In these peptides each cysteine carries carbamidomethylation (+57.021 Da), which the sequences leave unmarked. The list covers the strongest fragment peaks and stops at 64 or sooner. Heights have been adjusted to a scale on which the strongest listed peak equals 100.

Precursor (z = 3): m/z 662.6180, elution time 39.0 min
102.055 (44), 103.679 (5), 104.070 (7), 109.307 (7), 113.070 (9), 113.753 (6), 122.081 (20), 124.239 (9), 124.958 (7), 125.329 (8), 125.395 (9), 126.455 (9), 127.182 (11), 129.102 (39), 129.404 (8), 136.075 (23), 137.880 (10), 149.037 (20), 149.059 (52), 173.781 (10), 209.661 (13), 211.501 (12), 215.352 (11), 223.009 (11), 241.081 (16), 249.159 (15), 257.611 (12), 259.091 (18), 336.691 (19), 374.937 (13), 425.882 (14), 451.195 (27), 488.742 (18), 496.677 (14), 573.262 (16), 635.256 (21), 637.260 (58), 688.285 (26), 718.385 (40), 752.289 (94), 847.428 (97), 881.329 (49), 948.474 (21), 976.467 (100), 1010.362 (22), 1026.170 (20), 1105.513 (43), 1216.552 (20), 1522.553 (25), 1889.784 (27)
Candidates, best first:
1) YIRGVEEEEEDGEM(+15.99)RE (0.90)
Monoisotopic mass: 1984.8320 Da | Protein: Small nuclear ribonucleoprotein F (SNRPF, P62306) | Organism: Homo sapiens | Order not fixed by the main ion series: Y1-E6, G12-E13, M14-E16
Assignments:
102.055 44 imm(E)
103.679 5 n/a
104.070 7 n/a
109.307 7 n/a
113.070 9 n/a
113.753 6 n/a
122.081 20 n/a
124.239 9 n/a
124.958 7 n/a
125.329 8 n/a
125.395 9 n/a
126.455 9 n/a
127.182 11 n/a
129.102 39 n/a
129.404 8 n/a
136.075 23 imm(Y)
137.880 10 n/a
149.037 20 n/a
149.059 52 n/a
173.781 10 n/a
209.661 13 n/a
211.501 12 n/a
215.352 11 n/a
223.009 11 n/a
241.081 16 int EE-H2O
249.159 15 a2
257.611 12 n/a
259.091 18 int EE
336.691 19 n/a
374.937 13 n/a
425.882 14 n/a
451.195 27 y3
488.742 18 b8²⁺
496.677 14 y8-H2O²⁺
573.262 16 y5-CH4SO
635.256 21 n/a
637.260 58 y5
688.285 26 y6-CH4SO
718.385 40 b6
752.289 94 y6
847.428 97 b7
881.329 49 y7
948.474 21 a8
976.467 100 b8
1010.362 22 y8
1026.170 20 n/a
1105.513 43 b9
1216.552 20 b10-H2O
1522.553 25 n/a
1889.784 27 n/a

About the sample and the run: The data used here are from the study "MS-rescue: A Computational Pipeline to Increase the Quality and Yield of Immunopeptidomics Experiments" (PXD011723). In terms of species, the sample is from Homo sapiens. The peptides were not produced by a protease digestion step. The experiment used Orbitrap Fusion Lumos as its mass spectrometer.